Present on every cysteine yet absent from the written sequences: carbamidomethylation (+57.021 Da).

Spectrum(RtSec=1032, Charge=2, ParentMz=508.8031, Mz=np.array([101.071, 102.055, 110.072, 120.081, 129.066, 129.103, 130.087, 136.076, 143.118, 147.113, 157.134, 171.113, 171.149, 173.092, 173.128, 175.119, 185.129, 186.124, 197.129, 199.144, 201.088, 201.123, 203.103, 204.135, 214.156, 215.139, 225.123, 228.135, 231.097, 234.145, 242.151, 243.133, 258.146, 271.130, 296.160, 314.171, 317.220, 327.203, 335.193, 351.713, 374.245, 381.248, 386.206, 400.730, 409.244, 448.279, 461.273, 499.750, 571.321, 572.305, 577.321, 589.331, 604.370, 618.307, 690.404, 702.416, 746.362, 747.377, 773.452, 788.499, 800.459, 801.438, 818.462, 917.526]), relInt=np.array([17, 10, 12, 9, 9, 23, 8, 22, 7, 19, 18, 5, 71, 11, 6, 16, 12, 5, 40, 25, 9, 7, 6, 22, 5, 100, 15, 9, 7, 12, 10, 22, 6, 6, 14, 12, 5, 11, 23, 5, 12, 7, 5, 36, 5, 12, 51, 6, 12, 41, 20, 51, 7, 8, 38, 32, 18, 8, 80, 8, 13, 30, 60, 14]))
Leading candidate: VVQIEITSK (confidence 0.99)
Formula: C45H81N11O15
Matched intensity: 36%
Bond coverage: 8 of 8
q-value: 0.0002
Protein match: P-type Zn(2+) transporter (VC_1033, Q9KT72)
Residues: 340-348
Organism: Vibrio cholerae
Precursor neutral mass: 1015.592 Da
Labelled peaks:
147.113,y(1) +K
234.145,y(2) +S
335.193,y(3) +T
448.279,y(4) +I
577.321,y(5) +E
690.404,y(6) +I
818.462,y(7) +Q
917.526,y(8) +V
199.144,b(2) +VV
327.203,b(3) +Q
129.103,y(1)-H2O
130.087,y(1)-NH3
800.459,y(7)-H2O
801.438,y(7)-NH3
400.730,y(7)-H2O^2
171.149,a(2)
101.071,imm Q
102.055,imm E

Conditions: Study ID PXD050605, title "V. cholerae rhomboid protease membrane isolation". The biological source of the sample is Vibrio cholerae O1 biovar El Tor str. N16961. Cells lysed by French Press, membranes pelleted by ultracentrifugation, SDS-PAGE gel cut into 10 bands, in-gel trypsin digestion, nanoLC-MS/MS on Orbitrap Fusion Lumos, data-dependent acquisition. The sample: strain: N16961; material: membrane fraction; fraction: gel band 10. Protein cleavage by trypsin. The experiment used Orbitrap Fusion Lumos as its mass spectrometer.